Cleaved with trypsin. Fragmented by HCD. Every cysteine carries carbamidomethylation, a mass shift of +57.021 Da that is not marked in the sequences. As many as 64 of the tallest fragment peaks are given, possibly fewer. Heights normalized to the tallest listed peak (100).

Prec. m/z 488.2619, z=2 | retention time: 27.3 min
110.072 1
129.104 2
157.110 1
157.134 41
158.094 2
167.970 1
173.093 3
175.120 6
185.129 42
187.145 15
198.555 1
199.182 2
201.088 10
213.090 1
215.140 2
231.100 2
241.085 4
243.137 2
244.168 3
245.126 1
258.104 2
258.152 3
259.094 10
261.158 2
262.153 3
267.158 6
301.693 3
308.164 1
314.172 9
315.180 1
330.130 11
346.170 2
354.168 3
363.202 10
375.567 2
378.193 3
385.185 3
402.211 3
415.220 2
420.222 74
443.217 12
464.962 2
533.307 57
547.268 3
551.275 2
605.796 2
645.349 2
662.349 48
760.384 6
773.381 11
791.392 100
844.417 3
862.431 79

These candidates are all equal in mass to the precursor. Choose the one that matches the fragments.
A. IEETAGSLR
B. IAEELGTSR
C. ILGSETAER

B, that is, IAEELGTSR. Count of matched b and y ions: 3 for A, 12 for B and 2 for C.

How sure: very strong, 99%
Assignments: y1-H2O (157.11) | a2 (157.13) | y1-NH3 (158.09) | internal AE-CO (173.09) | y1 (175.12) | b2 (185.13) | internal AE (201.09) | internal EL-CO (215.14) | internal EE-CO (231.10) | internal EE-H2O (241.09) | internal EL (243.14) | y2-NH3 (245.13) | y5-H2O 2+ (258.15) | internal EE (259.09) | y2 (262.15) | y5 2+ (267.16) | b3 (314.17) | internal AEE (330.13) | y3-NH3 (346.17) | y3 (363.20) | y4-H2O (402.21) | a4 (415.22) | y4 (420.22) | b4 (443.22) | y5 (533.31) | y6 (662.35) | y7-H2O (773.38) | y7 (791.39) | y8-H2O (844.42) | y8 (862.43)